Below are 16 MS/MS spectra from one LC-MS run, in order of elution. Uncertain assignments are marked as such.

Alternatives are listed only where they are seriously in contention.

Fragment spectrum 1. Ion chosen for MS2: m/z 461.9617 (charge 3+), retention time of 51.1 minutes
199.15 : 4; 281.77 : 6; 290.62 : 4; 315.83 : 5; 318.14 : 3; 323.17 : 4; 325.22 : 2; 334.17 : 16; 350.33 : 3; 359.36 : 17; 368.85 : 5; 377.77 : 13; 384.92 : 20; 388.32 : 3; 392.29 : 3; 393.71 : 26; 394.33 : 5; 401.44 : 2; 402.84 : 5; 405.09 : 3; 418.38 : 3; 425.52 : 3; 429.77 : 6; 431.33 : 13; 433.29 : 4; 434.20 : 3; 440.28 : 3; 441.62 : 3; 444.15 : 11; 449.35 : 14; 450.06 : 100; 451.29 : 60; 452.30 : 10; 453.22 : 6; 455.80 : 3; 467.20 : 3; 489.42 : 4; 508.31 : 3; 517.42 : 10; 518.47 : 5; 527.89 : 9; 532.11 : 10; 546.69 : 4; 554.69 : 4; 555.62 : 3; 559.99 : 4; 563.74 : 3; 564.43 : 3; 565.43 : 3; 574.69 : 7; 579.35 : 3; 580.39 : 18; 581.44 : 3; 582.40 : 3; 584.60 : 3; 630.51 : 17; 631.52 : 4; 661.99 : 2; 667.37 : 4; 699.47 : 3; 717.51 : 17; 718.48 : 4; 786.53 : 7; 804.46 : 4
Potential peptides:
- (tmtpro)-LVLSSEK(tmtpro) 99%
Formula: C50[13C]14H112N10[15N]4O18
Explained peaks:
451.29	y1
580.39	y2
667.37	y3
334.17	y3^2
377.77	y4^2
418.38	b1
517.42	b2
630.51	b3
717.51	b4
359.36	b4^2
804.46	b5
433.29	y1-H2O
786.53	b5-H2O
393.71	b5-H2O^2
489.42	a2
452.30	y1 M+1
581.44	y2 M+1
631.52	b3 M+1
718.48	b4 M+1

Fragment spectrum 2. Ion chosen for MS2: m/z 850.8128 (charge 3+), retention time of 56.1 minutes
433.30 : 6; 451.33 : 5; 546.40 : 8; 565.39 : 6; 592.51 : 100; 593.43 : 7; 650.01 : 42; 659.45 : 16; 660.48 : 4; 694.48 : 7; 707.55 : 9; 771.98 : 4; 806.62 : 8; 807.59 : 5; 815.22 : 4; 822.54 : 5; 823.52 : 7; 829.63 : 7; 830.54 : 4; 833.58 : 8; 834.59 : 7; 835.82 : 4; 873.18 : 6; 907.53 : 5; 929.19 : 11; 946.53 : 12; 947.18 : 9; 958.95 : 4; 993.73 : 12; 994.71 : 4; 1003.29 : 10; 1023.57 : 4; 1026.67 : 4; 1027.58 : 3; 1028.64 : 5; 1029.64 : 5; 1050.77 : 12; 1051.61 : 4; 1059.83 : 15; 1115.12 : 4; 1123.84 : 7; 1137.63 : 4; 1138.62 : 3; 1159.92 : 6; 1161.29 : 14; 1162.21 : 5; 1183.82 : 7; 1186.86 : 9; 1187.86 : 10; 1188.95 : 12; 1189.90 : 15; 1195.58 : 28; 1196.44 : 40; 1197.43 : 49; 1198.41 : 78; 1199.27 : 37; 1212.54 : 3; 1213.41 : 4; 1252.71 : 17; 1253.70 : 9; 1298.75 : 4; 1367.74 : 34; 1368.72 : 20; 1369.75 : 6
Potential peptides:
- (tmtpro)-QLIFTTEDN(deam)GK(tmtpro)ENK(tmtpro) 99%
Formula: C94[13C]21H187N21[15N]6O36
Explained peaks:
451.33	y1
565.39	y2
694.48	y3
1183.82	y5
592.51	y5^2
1298.75	y6
650.01	y6^2
707.55	y7^2
771.98	y8^2
822.54	y9^2
873.18	y10^2
946.53	y11^2
1003.29	y12^2
1059.83	y13^2
546.40	b2
659.45	b3
806.62	b4
907.53	b5
1137.63	b7
1252.71	b8
1367.74	b9
929.19	b11^2
993.73	b12^2
1050.77	b13^2 or y13-H2O^2
660.48	b3 M+1
807.59	b4 M+1
1138.62	b7 M+1
1253.70	b8 M+1
1368.72	b9 M+1

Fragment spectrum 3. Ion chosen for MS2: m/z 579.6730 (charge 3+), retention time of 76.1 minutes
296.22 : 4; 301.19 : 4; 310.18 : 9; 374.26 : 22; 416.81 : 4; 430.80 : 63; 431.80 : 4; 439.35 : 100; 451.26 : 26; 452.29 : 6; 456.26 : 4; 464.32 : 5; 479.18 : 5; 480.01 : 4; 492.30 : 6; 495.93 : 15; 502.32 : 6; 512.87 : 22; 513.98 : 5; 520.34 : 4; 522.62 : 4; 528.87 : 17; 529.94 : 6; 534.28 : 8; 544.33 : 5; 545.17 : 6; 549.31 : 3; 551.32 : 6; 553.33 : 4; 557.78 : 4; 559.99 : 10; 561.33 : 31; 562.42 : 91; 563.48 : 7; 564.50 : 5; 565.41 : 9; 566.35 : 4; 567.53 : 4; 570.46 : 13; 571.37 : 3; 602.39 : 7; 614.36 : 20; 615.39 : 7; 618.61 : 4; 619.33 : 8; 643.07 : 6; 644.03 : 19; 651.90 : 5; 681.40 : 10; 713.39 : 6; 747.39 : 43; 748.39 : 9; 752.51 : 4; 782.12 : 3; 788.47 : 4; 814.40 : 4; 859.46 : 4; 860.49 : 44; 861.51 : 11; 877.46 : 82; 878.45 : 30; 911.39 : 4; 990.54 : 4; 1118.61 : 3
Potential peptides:
- (tmtpro)-QSVQIPVFVM(ox)IR 99%
Formula: C73[13C]7H134N18[15N]2O20S
Explained peaks:
534.28	y4
681.40	y5
877.46	y7
439.35	y7^2
990.54	y8
495.93	y8^2
1118.61	y9
559.99	y9^2
619.33	b3
310.18	b3^2
747.39	b4
374.26	b4^2
860.49	b5
528.87	b7^2
651.90	b9^2
782.12	b11^2
644.03	y11-H2O^2
502.32	b2-H2O
492.30	a2
430.80	b5^2 or y7-NH3^2
748.39	b4 M+1
861.51	b5 M+1
878.45	y7 M+1

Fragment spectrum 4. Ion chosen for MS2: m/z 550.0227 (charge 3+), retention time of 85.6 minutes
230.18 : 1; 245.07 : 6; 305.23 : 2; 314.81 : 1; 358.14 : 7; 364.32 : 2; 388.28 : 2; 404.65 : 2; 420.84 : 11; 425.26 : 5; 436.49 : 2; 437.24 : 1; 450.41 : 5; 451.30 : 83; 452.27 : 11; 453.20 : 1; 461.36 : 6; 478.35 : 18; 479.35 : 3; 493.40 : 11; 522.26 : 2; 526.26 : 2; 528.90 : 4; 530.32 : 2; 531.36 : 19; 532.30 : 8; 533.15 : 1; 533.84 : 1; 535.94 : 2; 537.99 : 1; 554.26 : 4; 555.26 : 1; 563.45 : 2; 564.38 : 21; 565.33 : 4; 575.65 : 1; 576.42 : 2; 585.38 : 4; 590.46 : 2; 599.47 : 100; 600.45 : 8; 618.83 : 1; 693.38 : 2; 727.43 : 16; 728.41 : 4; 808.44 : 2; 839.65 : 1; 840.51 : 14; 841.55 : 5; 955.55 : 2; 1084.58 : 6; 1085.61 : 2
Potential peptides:
- (tmtpro)-IIPVLDEIK(tmtpro) 99%
Formula: C65[13C]14H136N12[15N]4O20
Explained peaks:
451.30	y1
564.38	y2
693.38	y3
808.44	y4
461.36	y5^2
531.36	b2
727.43	b4
840.51	b5
420.84	b5^2
955.55	b6
478.35	b6^2
1084.58	b7
599.47	b8^2
590.46	b8-H2O^2
452.27	y1 M+1
532.30	b2 M+1
565.33	y2 M+1
728.41	b4 M+1
841.55	b5 M+1
1085.61	b7 M+1

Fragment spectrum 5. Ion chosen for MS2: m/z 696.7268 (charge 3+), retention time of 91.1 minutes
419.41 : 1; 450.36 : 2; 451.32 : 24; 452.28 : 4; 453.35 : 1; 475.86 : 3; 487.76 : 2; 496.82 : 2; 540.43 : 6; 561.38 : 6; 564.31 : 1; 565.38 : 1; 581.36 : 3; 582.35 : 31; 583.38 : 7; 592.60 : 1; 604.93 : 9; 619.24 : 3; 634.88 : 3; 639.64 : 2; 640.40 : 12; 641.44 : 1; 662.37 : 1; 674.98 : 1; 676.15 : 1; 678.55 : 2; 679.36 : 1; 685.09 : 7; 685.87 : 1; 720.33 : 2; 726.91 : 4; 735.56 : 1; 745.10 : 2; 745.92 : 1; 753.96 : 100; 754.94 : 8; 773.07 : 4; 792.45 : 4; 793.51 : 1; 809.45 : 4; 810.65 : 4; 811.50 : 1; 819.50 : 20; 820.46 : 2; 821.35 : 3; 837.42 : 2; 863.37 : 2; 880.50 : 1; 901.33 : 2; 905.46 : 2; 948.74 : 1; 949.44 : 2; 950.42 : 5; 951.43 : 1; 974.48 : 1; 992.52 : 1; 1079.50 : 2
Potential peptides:
- (tmtpro)-SVQAFLEEANLMK(tmtpro) 99%
Formula: C81[13C]14H156N18[15N]4O27S
Explained peaks:
451.32	y1
582.35	y2
809.45	y4
619.24	b3
950.42	b6
475.86	b6^2
540.43	b7^2
604.93	b8^2
640.40	b9^2
753.96	b11^2
792.45	y4-NH3
819.50	b12^2 or b5-H2O
452.28	y1 M+1
583.38	y2 M+1
793.51	y4-NH3 M+1
951.43	b6 M+1

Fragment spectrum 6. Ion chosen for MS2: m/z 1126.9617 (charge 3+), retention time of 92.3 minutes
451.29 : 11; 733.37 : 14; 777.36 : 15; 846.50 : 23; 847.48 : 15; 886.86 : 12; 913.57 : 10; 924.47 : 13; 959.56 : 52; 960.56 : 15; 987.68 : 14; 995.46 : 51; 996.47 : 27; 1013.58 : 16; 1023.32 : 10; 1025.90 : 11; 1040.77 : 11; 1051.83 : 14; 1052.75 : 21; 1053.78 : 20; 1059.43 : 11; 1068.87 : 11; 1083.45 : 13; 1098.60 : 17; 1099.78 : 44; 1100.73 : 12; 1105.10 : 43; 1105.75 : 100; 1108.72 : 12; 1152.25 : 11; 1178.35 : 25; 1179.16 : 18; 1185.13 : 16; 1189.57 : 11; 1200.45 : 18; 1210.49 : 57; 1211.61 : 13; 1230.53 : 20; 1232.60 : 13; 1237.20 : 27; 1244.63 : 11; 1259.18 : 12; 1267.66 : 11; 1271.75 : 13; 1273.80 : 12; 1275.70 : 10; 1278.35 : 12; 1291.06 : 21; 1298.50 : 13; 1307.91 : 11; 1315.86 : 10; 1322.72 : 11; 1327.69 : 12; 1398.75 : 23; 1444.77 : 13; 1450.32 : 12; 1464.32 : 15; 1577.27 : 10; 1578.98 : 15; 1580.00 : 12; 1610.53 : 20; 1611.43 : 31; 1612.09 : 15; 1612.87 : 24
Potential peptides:
- (tmtpro)-SVLELIPELNEK(tmtpro)EEAYNSLM(ox)K(tmtpro) via the M+1 peak 95%
Formula: C132[13C]21H252N28[15N]6O47S
Explained peaks:
451.29	y1
1275.70	y8
1040.77	y12^2
1210.49	y15^2
1444.77	y19^2
733.37	b4
846.50	b5
959.56	b6
987.68	b12^2
1152.25	b15^2
1291.06	b17^2
1464.32	b20^2
847.48	b5 M+1
960.56	b6 M+1

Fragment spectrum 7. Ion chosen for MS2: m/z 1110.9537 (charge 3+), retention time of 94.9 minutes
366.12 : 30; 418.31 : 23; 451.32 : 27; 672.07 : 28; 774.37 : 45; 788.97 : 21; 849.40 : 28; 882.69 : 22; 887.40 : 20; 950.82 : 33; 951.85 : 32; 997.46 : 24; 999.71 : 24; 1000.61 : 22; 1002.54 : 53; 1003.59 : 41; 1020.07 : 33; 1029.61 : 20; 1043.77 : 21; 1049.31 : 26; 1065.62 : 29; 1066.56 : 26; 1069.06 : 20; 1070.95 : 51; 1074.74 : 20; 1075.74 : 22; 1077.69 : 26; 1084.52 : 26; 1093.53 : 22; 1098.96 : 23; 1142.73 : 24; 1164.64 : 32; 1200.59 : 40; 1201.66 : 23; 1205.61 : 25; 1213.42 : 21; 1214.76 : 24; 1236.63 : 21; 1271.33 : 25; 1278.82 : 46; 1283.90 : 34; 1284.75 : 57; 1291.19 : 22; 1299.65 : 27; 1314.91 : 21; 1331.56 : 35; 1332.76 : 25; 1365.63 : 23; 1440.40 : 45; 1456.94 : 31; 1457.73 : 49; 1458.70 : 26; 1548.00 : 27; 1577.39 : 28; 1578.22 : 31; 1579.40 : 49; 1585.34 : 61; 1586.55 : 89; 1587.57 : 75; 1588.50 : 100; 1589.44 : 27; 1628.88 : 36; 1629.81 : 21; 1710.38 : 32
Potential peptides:
- (tmtpro)-ILGADLDVVMSLNNLDEESNK(tmtpro)K(tmtpro) via the M+1 peak 99%
Formula: C126[13C]21H248N30[15N]6O47S
Explained peaks:
451.32	y1
997.46	y3
1084.52	y4
672.07	y6^2
1457.73	y7
1065.62	y13^2
1164.64	y15^2
1278.82	y17^2
1456.94	y21^2
418.31	b1
774.37	b5
887.40	b6
1002.54	b7
1200.59	b9
1331.56	b10
1440.40	b21^2
1003.59	b7 M+1
1201.66	b9 M+1
1332.76	b10 M+1
1458.70	y7 M+1

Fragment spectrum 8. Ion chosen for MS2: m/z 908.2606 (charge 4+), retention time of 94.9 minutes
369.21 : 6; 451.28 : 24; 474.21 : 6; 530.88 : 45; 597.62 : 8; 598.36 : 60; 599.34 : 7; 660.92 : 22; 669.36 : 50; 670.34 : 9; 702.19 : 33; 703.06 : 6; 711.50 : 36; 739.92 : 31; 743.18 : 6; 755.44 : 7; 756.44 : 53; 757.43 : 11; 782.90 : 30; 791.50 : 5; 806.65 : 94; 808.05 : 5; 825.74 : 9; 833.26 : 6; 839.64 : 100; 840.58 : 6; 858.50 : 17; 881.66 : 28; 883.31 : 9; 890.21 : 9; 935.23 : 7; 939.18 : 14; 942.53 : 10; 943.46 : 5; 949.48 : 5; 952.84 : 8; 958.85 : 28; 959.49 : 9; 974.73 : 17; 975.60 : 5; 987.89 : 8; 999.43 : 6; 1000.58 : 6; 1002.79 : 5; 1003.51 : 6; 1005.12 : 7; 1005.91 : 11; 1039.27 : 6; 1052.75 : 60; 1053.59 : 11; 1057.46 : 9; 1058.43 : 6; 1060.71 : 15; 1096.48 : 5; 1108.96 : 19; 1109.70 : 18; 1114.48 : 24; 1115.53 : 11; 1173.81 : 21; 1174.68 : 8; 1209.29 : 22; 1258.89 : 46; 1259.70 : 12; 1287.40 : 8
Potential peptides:
- (tmtpro)-K(tmtpro)PLLPYTPGSDVAGVIEAVGDN(deam)ASAFK(tmtpro) 90%
Formula: C147[13C]21H268N32[15N]6O49
Explained peaks:
451.28	y1
598.36	y2
669.36	y3
756.44	y4
942.53	y6
1057.46	y7
1114.48	y8
369.21	b1^2
474.21	b3^2
1060.71	b4
530.88	b4^2
660.92	b6^2
711.50	b7^2
939.18	b12^2
974.73	b13^2
1003.51	b14^2
1052.75	b15^2
1108.96	b16^2
1173.81	b17^2
1209.29	b18^2
1258.89	b19^2
1287.40	b20^2
806.65	a2
599.34	y2 M+1
670.34	y3 M+1
757.43	y4 M+1
943.46	y6 M+1
1058.43	y7 M+1
1115.53	y8 M+1

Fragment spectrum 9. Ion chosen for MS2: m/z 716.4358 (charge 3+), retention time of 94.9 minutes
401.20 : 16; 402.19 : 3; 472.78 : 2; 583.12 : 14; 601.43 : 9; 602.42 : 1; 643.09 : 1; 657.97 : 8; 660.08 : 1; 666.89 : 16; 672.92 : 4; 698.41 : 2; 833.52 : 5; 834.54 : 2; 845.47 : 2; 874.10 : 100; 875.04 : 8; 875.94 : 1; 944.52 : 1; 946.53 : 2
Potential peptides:
- (tmtpro)-NLEAIVQEIK(tmtpro)PTAL 90%
Formula: C85[13C]14H169N19[15N]4O28
Explained peaks:
401.20	y4
833.52	y5
845.47	b5
944.52	b6
472.78	b6^2
601.43	b8^2
657.97	b9^2
874.10	b10^2
402.19	y4 M+1
834.54	y5 M+1

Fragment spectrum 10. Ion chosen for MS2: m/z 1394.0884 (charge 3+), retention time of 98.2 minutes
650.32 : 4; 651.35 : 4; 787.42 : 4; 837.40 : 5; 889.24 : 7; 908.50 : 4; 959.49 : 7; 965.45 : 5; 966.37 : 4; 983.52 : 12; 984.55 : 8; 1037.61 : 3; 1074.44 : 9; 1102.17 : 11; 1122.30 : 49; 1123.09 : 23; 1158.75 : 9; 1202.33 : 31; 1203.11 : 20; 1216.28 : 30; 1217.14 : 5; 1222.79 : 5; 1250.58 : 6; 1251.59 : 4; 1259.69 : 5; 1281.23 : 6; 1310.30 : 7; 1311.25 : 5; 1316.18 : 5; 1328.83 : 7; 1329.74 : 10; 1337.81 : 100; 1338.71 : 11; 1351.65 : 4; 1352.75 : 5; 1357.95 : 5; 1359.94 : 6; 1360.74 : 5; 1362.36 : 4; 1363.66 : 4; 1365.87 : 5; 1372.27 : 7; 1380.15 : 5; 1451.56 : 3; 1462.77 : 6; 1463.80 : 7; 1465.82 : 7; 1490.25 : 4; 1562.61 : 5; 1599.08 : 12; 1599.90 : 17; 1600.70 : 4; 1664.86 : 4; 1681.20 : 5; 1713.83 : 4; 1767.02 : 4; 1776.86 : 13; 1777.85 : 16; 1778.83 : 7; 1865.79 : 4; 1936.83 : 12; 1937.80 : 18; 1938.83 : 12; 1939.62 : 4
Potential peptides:
- (tmtpro)-TELATYPGIIVSNIC(cam)PGPVQSNIVENSLAGEVTK(tmtpro) via the M+1 peak 45%
- (tmtpro)-TELATYPGIIVSN(deam)IC(cam)PGPVQSNIVENSLAGEVTK(tmtpro) 20%
- (tmtpro)-TELATYPGIIVSNIC(cam)PGPVQSN(deam)IVENSLAGEVTK(tmtpro) 15%
Explained peaks, assuming the first:
837.40	y5
908.50	y6
1351.65	y10
1122.30	y19^2
1202.33	y20^2
1599.08	y28^2
983.52	b6
1250.58	b9
1363.66	b10
1462.77	b11
1776.86	b14
1936.83	b15
965.45	b6-H2O
966.37	b6-H2O M+1
984.55	b6 M+1
1777.85	b14 M+1

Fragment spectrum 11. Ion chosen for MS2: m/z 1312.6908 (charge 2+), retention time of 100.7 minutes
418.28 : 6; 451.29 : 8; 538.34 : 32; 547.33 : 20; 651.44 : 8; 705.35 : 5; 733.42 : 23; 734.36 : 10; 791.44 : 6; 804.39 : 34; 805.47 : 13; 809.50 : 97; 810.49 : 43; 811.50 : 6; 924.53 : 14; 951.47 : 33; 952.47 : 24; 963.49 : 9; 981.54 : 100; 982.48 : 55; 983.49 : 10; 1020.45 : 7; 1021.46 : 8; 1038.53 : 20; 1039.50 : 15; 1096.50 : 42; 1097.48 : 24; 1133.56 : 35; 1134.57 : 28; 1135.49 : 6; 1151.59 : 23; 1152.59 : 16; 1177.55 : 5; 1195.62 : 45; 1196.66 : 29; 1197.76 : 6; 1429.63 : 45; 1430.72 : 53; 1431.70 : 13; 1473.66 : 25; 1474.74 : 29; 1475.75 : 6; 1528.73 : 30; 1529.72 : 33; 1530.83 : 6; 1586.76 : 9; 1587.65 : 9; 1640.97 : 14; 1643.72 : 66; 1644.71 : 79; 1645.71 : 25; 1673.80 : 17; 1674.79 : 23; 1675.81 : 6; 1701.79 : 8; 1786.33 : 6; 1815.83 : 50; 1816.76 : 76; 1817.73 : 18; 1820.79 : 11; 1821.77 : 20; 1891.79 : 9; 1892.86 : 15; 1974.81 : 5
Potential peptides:
- (tmtpro)-LEWAFSLYDVDGN(deam)GTISK(tmtpro) 99%
Formula: C108[13C]14H184N22[15N]4O37
Explained peaks:
451.29	y1
538.34	y2
651.44	y3
809.50	y5
924.53	y6
981.54	y7
1096.50	y8
1195.62	y9
1473.66	y11
1586.76	y12
1673.80	y13
1820.79	y14
1891.79	y15
418.28	b1
547.33	b2
733.42	b3
804.39	b4
951.47	b5
1038.53	b6
1151.59	b7
1429.63	b9
1528.73	b10
1643.72	b11
1815.83	b13
791.44	y5-H2O
963.49	y7-H2O
1177.55	y9-H2O
1020.45	b6-H2O
1021.46	b6-NH3
1133.56	b7-H2O
705.35	a3
734.36	b3 M+1
805.47	b4 M+1
810.49	y5 M+1
952.47	b5 M+1
982.48	y7 M+1
1097.48	y8 M+1
1134.57	b7-H2O M+1
1152.59	b7 M+1
1196.66	y9 M+1
1529.72	b10 M+1
1587.65	y12 M+1
1644.71	b11 M+1

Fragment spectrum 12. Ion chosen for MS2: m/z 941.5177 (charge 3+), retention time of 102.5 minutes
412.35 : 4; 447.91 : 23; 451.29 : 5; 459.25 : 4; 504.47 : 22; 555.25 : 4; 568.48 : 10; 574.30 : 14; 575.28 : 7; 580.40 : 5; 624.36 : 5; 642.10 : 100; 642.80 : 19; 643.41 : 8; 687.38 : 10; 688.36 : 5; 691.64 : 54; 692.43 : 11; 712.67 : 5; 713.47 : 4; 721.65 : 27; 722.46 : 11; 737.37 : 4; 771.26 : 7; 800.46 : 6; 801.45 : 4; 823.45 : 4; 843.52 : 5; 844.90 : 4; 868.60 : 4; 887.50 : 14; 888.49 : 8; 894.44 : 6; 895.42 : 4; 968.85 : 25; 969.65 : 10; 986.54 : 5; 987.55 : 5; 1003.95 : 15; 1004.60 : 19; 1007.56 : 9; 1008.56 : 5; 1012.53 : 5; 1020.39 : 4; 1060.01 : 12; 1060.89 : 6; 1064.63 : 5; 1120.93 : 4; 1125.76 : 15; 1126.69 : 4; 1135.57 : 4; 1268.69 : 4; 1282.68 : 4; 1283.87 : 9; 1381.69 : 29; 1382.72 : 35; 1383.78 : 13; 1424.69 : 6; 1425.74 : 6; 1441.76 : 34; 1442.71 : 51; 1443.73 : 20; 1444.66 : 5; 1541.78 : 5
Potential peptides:
- (tmtpro)-ATFAQALQFVPETQVSLLDNGLR 99%
Formula: C121[13C]7H205N31[15N]2O38
Explained peaks:
574.30	y5
687.38	y6
800.46	y7
887.50	y8
986.54	y9
1441.76	y13
721.65	y13^2
1064.63	y19^2
624.36	b3
823.45	b5
894.44	b6
447.91	b6^2
1007.56	b7
504.47	b7^2
1135.57	b8
568.48	b8^2
1282.68	b9
642.10	b9^2
1381.69	b10
691.64	b10^2
968.85	b15^2
1424.69	y13-NH3
688.36	y6 M+1
801.45	y7 M+1
888.49	y8 M+1
895.42	b6 M+1
1008.56	b7 M+1
1425.74	y13-NH3 M+1

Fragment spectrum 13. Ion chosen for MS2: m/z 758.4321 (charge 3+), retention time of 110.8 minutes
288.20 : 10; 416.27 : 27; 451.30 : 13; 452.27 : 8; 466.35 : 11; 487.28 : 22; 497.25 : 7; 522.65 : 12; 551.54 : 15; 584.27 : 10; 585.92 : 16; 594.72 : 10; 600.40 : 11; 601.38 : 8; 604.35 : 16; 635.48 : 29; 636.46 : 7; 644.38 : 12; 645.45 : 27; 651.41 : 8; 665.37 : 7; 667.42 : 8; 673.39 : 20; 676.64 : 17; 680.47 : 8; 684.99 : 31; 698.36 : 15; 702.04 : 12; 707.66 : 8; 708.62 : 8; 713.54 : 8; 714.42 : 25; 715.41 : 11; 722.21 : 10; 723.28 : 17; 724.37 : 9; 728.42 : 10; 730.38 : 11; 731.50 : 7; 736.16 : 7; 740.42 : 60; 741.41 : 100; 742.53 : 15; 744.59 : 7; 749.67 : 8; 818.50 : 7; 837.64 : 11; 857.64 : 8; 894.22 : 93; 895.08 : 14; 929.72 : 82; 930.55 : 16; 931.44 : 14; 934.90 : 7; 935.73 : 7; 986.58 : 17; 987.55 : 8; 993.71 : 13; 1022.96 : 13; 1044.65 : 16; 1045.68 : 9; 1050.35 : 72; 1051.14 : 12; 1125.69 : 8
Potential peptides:
- (tmtpro)-SQIQGLIGSVEEQLAQLR 90%
Formula: C92[13C]7H170N26[15N]2O32
Explained peaks:
288.20	y2
416.27	y3
487.28	y4
600.40	y5
728.42	y6
857.64	y7
986.58	y8
818.50	b5
1044.65	b7
644.38	b10^2
837.64	b13^2
894.22	b14^2
929.72	b15^2
993.71	b16^2
1050.35	b17^2
585.92	b9-H2O^2
635.48	b10-H2O^2
987.55	y8 M+1
1045.68	b7 M+1

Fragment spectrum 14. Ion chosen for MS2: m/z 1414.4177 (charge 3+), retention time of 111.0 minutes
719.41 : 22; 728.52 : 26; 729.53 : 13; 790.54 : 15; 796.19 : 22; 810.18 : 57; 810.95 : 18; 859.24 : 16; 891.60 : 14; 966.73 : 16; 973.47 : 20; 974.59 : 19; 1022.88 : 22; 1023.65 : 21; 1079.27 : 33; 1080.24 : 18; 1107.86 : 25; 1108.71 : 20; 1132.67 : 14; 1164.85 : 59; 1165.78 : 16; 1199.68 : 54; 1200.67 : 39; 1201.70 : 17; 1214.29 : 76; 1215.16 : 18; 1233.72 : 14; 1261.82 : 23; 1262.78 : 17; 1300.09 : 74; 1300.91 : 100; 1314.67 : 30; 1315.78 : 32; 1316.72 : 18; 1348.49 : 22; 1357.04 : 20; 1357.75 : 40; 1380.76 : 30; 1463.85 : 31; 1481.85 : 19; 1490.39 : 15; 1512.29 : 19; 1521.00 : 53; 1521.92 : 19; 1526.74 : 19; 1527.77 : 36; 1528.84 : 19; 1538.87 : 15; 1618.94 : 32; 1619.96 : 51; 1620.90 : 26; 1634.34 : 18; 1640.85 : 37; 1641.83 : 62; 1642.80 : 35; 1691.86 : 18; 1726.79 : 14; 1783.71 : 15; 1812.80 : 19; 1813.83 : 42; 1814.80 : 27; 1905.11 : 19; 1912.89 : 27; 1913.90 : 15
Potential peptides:
- (tmtpro)-STLLATIQEHGYPTIN(deam)LGIVGDNPDDLLNALNEGISR via the M+2 peak 45%
- (tmtpro)-STLLATIQEHGYPTINLGIVGDNPDDLLNALNEGISR via the M+3 peak 35%
- (tmtpro)-STLLATIQEHGYPTINLGIVGDN(deam)PDDLLNALNEGISR via the M+2 peak 5%
The 1 Da shift has two readings: isotope or deamidation.
Explained peaks, assuming the first:
973.47	y9
1199.68	y11
1314.67	y12
1526.74	y14
1640.85	y15
1812.80	y17
1079.27	y30^3
719.41	b4
790.54	b5
891.60	b6
1132.67	b8
1261.82	b9
728.52	b11^2
1618.94	b12
810.18	b12^2
1164.85	b19^2
1214.29	b20^2
1300.09	b22^2
1357.04	b23^2
1521.00	b26^2
1634.34	b28^2
1726.79	b30^2
1380.76	b10-H2O
1348.49	b23-H2O^2
1233.72	b21-H2O^2 or a9
1200.67	y11 M+1

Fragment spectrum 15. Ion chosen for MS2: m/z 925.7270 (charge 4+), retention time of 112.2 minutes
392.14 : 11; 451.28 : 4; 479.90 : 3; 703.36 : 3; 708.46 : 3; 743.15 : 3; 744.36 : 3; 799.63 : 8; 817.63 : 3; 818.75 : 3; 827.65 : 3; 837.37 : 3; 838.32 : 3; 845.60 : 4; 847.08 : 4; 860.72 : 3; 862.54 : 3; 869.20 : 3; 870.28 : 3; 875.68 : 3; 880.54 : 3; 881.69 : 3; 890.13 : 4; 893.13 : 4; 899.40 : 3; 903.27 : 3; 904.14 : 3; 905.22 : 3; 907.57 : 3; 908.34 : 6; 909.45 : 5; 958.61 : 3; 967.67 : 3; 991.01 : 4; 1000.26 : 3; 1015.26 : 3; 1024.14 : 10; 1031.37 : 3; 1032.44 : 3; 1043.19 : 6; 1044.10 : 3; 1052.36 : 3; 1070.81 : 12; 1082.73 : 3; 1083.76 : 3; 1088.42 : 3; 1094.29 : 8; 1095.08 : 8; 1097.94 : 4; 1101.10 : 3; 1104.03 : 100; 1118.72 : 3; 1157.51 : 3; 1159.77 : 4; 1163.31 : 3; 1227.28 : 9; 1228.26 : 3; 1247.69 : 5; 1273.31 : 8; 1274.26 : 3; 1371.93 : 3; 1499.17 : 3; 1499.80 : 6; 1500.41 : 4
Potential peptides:
- (tmtpro)-VLVQTLC(cam)EPASIGFNIGDVQVMAHLPDVC(cam)VN 90%
Formula: C156[13C]7H264N40[15N]2O49S3
Explained peaks:
392.14	y3
703.36	y6
1043.19	y19^2
1227.28	y23^2
845.60	b5
958.61	b6
1118.72	b7
1247.69	b8
967.67	b15^2
1024.14	b16^2
1159.77	b19^2
1273.31	b21^2

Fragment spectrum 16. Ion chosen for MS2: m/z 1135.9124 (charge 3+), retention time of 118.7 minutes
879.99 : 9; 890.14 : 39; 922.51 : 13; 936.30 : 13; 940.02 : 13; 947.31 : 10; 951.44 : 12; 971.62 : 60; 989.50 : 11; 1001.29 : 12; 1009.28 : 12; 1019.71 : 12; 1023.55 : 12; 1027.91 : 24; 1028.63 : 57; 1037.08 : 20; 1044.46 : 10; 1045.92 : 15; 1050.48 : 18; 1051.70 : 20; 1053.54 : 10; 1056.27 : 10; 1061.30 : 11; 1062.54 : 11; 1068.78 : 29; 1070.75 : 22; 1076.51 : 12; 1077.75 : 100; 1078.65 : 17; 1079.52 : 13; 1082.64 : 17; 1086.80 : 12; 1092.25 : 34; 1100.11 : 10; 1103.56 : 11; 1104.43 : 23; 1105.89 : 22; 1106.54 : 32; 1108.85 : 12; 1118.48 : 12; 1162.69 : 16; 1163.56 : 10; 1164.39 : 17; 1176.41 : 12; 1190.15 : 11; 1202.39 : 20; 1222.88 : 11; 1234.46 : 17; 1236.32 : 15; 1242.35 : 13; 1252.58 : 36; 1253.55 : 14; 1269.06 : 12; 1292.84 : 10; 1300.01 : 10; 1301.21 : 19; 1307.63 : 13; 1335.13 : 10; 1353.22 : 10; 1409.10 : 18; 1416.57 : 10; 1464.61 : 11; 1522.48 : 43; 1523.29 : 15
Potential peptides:
- (tmtpro)-FQSAAIGALQEASEAYLVGLFEDTNLC(cam)AI 60%
Explained peaks:
1082.64	y9
1252.58	y11
1464.61	y13
922.51	b6
1050.48	b8
890.14	b15^2
971.62	b16^2
1077.75	b18^2
1106.54	b19^2
1162.69	b20^2
1236.32	b21^2
1522.48	b26^2
1253.55	y11 M+1

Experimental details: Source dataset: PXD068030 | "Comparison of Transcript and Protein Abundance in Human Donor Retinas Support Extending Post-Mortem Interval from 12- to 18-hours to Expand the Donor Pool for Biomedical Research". Source species: Homo sapiens. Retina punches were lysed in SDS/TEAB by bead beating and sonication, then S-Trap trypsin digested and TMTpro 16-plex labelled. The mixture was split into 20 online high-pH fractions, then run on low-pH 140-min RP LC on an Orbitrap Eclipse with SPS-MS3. Conditions of this sample: material: retina (macular punch inferior to fovea); mixed in multiplex: post-mortem interval 12 h and 18 h, 7 donors; fraction: high pH fraction 31% acetonitrile. Proteins were proteolysed with trypsin. Which instrument and fragmentation? Orbitrap Eclipse and CID. Fragment tolerance: 0.5 m/z.